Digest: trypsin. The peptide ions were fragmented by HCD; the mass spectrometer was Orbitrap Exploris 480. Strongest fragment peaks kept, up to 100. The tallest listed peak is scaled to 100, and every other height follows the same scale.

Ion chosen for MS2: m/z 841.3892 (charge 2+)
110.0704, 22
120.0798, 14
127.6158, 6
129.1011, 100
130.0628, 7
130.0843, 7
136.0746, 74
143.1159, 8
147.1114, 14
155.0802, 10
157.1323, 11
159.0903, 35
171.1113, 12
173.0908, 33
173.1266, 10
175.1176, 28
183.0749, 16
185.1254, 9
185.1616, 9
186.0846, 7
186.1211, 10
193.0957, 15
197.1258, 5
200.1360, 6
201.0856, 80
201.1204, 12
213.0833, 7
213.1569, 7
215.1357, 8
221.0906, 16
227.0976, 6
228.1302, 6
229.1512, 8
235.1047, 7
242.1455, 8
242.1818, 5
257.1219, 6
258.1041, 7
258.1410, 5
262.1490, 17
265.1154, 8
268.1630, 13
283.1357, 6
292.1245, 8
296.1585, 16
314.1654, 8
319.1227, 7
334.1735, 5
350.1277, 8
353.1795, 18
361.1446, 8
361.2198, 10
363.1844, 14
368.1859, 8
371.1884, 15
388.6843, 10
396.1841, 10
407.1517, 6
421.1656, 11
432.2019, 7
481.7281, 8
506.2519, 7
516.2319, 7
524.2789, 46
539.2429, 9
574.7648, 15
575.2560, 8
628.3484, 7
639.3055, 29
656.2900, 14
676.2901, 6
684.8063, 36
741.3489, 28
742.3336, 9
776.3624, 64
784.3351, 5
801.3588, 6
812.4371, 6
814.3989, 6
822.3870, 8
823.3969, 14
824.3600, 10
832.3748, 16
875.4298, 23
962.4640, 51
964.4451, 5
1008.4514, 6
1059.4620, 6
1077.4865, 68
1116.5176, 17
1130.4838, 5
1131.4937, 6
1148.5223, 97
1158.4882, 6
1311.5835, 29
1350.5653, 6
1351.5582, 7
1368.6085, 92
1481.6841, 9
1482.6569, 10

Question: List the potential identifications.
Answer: EAIGYADSVHDYVSR
Confidence: 0.99

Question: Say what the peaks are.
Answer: y1 at 175.1176; y2 at 262.1490; y3 at 361.2198; y4 at 524.2789; y5 at 639.3055; y6 at 776.3624; y7 at 875.4298; y8 at 962.4640; y9 at 1077.4865; y9^2+ at 539.2429; y10 at 1148.5223; y10^2+ at 574.7648; y11 at 1311.5835; y11^2+ at 656.2900; y12 at 1368.6085; y12^2+ at 684.8063; y13 at 1481.6841; y13^2+ at 741.3489; b2 at 201.0856; b3 at 314.1654; b4 at 371.1884; b11 at 1158.4882; y10-NH3 at 1131.4937; y12-NH3^2+ at 676.2901; b2-H2O at 183.0749; b3-H2O at 296.1585; b4-H2O at 353.1795; a2 at 173.0908; p-H2O^2+ at 832.3748; internal IG-CO at 143.1159; internal AI-CO at 157.1323; internal IG at 171.1113; internal AI at 185.1254; internal GY-CO at 193.0957; internal GY at 221.0906; internal YA at 235.1047; internal AIG at 242.1455; internal GYA at 292.1245; internal IGY at 334.1735; internal GYAD at 407.1517; imm H at 110.0704; imm Y at 136.0746